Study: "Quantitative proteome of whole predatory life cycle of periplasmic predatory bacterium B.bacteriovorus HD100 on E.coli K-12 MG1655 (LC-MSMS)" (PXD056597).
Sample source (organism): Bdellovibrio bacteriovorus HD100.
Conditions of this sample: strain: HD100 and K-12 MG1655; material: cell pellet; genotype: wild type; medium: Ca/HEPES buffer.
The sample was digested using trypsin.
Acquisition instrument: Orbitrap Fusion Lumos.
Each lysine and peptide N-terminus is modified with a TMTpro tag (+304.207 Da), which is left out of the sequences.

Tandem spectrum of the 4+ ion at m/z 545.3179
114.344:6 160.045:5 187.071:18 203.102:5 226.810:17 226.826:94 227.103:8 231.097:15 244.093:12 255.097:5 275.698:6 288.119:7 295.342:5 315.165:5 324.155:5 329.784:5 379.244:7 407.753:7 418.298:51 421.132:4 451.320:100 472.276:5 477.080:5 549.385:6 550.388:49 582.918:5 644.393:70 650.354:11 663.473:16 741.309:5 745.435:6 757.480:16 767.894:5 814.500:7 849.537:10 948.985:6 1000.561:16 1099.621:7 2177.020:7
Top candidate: LPELGEGVTEGELVK (99%)
Calculated mass: 2177.2440 Da; Share of listed intensity explained: 64%; Bonds covered: 10 of 14; Organism: Bdellovibrio bacteriovorus; Precursor neutral mass: 2177.242 Da
Explained peaks:
ion	m/z
int(GE)	187.071
int(TE-CO)	203.102
int(PE)	227.103
int(TE)	231.097
int(GEG)	244.093
y2++	275.698
int(TEG)	288.119
b1	418.298
y1	451.320
y2	550.388
b3	644.393
y3	663.473
b4	757.480
b5	814.500
y5	849.537
b7	1000.561
b8	1099.621